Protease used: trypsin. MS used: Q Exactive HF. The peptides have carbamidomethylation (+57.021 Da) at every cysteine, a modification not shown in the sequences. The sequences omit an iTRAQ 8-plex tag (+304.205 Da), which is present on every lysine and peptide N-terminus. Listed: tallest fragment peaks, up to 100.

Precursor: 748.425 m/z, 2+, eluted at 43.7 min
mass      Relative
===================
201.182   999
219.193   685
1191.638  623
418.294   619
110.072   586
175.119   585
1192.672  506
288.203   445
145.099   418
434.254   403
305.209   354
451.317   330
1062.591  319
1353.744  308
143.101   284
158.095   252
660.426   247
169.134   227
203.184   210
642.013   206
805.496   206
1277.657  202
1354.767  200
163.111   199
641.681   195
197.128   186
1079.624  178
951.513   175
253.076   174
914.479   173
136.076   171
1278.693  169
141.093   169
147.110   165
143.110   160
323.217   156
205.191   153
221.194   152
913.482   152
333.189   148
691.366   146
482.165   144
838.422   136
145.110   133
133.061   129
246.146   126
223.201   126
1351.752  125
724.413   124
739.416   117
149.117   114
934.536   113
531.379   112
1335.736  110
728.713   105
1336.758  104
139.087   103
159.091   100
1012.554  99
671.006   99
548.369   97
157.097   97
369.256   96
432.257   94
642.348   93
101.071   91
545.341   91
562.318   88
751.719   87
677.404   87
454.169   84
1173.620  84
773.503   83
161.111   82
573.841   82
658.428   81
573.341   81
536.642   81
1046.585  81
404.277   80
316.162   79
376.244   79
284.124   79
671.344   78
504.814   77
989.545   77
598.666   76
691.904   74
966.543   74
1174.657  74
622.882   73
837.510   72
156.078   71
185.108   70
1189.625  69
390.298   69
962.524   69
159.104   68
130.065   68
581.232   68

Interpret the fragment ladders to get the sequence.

The precursor sits at m/z 748.425 with charge 2+, so the neutral mass is 1494.835 Da.

y series read C-terminus first; origin at water plus a proton (19.018):
y1 175.119: +156.101 = R
y3 333.189: +158.070 = a gap, perhaps A + S, or G + T
y4 432.257: +99.068 = V
y5 545.341: +113.084 = L/I
y6 658.428: +113.087 = L/I
y7 805.496: +147.068 = F
y8 934.536: +129.040 = E
y9 1062.591: +128.055 = Q
Between the last y ion and the whole peptide (MH+): 433.25 = E with the terminal +304.21

The b series is read from the N-terminus and starts from a proton (1.007):
b1 434.254: +433.247 = E with the terminal +304.21
b2 562.318: +128.064 = Q
b3 691.366: +129.048 = E
b4 838.422: +147.056 = F
b5 951.513: +113.091 = L/I

What the steps support is EQEFLLV<158.070>R; they leave the rest open. Read L as L or I.

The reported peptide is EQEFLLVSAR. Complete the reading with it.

Gap 158.070 -> SA (158.069)
The whole peptide comes to 1494.835 Da, against 1494.835 measured.

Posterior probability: 0.99
Peak assignments: y1 at 175.119 | b1 at 434.254 | y9 at 1062.591 | y1-NH3 at 158.095 | y7 at 805.496 | b5 at 951.513 | y3 at 333.189 | b3 at 691.366 | b4 at 838.422 | parent-H2O++ at 739.416 | y8 at 934.536 | y4 at 432.257 | immonium Q at 101.071 | y5 at 545.341 | b2 at 562.318 | y6 at 658.428 | b6-H2O at 1046.585 | y3-NH3 at 316.162